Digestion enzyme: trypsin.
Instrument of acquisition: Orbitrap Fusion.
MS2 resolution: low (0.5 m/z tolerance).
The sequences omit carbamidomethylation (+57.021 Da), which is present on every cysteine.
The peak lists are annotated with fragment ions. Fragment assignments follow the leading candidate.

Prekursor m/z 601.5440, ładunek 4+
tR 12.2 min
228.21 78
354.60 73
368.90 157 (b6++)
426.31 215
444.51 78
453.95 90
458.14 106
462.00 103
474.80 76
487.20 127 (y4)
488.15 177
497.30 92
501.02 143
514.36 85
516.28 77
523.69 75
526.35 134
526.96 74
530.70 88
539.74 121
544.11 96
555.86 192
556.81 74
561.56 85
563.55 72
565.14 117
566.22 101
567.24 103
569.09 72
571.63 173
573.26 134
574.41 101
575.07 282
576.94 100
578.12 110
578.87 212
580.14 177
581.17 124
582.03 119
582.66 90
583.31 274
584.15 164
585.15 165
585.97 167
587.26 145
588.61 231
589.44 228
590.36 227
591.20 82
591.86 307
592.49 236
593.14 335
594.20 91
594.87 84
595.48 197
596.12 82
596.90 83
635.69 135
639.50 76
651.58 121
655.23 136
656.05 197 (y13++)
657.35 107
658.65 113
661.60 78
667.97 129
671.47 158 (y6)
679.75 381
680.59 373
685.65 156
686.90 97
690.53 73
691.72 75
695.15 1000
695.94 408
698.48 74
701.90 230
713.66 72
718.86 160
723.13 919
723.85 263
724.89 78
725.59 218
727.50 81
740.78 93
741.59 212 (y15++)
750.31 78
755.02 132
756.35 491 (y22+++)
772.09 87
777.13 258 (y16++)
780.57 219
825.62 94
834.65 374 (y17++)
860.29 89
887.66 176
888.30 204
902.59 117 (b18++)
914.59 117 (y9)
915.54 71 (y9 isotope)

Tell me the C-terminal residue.
Arginine (R)

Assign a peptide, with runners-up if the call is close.
1) HYQAVHDAGNDSGHGGEALALKR [0.99]

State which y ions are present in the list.
y4, y6, y9, y13, y15, y16, y17 and y22.

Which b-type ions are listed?
b6 and b18.

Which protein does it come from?
Early endosome antigen 1 (EEA1, A0A3Q2IC79), residues 101 to 123.

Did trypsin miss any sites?
missed=1; after K22.